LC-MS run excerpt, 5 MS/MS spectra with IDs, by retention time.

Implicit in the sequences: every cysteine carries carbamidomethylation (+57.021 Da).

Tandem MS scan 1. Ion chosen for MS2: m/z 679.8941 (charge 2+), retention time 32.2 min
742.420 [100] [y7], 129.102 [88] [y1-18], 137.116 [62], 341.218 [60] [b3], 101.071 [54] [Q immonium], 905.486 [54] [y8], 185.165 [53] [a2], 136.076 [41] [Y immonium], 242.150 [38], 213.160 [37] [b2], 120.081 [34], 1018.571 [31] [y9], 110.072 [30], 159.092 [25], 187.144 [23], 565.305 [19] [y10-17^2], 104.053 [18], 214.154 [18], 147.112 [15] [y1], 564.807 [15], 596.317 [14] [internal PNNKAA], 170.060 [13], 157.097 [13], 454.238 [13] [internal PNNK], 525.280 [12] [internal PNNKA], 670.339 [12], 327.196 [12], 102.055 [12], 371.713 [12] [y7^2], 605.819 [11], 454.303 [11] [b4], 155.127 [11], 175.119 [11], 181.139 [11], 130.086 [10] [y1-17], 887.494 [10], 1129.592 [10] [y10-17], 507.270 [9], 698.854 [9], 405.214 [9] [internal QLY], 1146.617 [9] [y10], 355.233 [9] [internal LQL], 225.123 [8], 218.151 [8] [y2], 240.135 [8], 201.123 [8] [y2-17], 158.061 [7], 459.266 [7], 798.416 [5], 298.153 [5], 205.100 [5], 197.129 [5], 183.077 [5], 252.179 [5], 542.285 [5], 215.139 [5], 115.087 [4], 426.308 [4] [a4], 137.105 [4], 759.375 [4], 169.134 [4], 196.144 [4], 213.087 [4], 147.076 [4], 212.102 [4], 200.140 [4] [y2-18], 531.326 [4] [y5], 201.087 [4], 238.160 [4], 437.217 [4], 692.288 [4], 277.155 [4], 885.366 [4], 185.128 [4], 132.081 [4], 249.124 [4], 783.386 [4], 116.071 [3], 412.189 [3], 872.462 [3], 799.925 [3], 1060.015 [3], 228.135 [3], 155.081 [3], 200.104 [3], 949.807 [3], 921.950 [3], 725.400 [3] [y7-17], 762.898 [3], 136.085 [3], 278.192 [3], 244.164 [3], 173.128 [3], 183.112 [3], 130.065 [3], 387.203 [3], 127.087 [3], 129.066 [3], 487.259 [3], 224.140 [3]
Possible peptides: {"VLQLYPNNKAAK": 0.99}
Cleavages seen: 7 of 11
Organism: Homo sapiens
Precursor neutral mass: 1357.774 Da

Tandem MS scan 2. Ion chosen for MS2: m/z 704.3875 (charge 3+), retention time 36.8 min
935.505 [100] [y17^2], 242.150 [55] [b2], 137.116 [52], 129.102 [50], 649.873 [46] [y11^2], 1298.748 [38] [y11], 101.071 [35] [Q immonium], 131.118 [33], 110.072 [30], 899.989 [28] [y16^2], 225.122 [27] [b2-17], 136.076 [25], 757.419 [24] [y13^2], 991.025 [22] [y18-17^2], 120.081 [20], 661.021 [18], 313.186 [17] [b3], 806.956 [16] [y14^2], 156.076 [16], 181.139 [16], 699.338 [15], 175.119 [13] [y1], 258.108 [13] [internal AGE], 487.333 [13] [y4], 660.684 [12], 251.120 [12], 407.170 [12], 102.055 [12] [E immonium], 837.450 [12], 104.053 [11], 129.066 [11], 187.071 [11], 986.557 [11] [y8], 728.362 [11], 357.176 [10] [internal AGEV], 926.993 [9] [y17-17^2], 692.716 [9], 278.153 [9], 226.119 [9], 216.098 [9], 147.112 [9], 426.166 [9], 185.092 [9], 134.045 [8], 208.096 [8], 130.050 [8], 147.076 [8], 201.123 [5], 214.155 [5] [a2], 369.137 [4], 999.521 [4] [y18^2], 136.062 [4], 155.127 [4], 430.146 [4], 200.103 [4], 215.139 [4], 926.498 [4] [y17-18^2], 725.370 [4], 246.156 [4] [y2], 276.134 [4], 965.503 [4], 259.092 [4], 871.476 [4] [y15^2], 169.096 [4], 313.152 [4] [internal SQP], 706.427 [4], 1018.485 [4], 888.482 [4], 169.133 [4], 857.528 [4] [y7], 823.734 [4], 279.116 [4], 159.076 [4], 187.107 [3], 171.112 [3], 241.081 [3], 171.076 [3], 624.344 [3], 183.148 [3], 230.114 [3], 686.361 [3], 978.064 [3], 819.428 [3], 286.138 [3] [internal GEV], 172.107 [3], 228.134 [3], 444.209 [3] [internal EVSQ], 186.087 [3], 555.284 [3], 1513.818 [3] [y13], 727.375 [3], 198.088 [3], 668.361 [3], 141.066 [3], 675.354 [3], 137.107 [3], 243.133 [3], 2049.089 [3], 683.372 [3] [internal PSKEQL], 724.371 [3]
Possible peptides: {"IQAGEVSQPSKEQLEKLAR": 0.99}
Cleavages seen: 12 of 18
Organism: Homo sapiens
Precursor neutral mass: 2110.141 Da

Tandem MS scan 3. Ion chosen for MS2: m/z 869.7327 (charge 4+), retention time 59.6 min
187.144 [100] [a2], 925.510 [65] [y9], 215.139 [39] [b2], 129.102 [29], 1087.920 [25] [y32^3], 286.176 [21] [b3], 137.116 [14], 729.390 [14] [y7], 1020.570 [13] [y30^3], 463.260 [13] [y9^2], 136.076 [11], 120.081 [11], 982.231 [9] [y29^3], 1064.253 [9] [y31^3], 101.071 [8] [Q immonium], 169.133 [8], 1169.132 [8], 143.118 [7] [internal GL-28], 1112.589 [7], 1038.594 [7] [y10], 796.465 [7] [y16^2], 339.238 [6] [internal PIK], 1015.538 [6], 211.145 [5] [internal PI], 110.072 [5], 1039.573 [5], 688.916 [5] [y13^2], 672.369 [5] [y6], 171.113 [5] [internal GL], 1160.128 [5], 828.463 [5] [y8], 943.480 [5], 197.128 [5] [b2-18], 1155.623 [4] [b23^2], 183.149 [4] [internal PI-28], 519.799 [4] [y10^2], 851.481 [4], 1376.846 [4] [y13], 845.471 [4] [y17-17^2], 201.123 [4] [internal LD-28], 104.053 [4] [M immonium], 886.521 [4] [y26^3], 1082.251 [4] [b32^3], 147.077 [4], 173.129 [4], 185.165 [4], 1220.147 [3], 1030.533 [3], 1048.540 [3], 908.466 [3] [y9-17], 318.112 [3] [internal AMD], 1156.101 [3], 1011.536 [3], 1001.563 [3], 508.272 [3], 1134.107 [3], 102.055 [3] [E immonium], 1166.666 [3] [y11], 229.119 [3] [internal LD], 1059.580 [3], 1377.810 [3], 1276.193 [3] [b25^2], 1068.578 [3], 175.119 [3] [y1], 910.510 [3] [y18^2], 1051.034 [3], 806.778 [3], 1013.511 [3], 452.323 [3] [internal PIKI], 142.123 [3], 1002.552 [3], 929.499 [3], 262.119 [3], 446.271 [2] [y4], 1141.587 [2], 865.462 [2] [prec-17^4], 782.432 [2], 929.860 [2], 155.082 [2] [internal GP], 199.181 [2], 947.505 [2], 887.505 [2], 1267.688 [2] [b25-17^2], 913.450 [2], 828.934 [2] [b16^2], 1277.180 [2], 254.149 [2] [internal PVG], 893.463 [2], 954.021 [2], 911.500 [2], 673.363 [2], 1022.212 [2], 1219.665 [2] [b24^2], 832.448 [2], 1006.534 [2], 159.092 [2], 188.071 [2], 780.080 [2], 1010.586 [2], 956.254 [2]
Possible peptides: {"TIAMDGTEGLVRGQKVLDSGAPIKIPVGPETLGR": 0.99}
Cleavages seen: 17 of 33
Organism: Homo sapiens
Precursor neutral mass: 3474.902 Da

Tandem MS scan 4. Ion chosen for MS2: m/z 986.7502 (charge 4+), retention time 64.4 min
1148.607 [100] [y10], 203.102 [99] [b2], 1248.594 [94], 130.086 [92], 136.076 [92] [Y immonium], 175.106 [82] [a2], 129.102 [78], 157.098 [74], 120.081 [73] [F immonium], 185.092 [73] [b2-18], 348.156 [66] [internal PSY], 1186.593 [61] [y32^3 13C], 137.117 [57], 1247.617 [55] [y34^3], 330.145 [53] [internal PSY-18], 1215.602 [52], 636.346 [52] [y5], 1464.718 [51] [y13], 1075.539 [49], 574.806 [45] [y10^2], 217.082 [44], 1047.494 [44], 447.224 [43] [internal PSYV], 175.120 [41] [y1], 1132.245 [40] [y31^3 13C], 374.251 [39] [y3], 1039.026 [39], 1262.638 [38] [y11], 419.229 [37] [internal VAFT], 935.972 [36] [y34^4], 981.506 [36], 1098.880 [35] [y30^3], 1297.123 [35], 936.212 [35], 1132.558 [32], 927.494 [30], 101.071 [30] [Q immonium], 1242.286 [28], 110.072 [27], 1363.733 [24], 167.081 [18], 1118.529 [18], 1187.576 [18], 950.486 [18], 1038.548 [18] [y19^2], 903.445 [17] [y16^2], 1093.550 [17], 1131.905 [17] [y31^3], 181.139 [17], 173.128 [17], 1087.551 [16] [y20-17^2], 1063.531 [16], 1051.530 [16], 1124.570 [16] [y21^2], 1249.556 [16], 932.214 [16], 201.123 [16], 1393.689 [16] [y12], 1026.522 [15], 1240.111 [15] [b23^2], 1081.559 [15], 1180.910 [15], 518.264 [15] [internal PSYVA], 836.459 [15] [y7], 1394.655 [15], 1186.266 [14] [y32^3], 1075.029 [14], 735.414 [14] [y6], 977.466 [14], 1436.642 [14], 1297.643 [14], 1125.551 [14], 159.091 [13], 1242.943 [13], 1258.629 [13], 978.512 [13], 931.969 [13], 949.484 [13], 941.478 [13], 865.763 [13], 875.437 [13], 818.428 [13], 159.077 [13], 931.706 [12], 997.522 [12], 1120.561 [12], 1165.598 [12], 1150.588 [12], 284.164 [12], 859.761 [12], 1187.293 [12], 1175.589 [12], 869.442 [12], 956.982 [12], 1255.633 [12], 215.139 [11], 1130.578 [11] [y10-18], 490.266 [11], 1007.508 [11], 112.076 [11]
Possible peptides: {"TTPSYVAFTDTERLIGDAAKNQVAMNPTNTVFDAKR selected as M+1": 0.90}
Cleavages seen: 16 of 35
Organism: Homo sapiens
Precursor neutral mass: 3942.972 Da (M+1 peak)

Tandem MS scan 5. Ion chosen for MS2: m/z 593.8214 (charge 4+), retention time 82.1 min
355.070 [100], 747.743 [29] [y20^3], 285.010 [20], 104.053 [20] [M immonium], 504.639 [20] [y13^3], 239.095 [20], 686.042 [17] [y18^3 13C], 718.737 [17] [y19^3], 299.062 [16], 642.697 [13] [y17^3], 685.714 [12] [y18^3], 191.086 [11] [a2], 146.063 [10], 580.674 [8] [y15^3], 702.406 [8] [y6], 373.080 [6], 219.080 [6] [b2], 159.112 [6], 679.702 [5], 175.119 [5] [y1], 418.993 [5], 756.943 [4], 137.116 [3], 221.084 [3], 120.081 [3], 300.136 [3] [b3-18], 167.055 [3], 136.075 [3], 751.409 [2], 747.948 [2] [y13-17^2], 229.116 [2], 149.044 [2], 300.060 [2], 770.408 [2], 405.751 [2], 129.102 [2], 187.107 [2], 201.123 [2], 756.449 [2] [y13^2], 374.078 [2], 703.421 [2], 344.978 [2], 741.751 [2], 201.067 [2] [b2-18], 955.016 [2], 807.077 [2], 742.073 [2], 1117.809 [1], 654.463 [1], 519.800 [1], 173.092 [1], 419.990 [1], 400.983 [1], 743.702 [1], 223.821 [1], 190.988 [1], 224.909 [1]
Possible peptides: {"MSVEADIN[Deamidated]GLRRVLDELTLAR": 0.90}
Cleavages seen: 8 of 20
Precursor neutral mass: 2371.256 Da

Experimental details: Origin (species): Homo sapiens. Conditions of this sample: strain: MCF-7; material: cell lysate; method: SILAC, Q Exactive; silac pair: MCF-7 vs MCF-7 control. enzyme=trypsin. Dissociation method: HCD.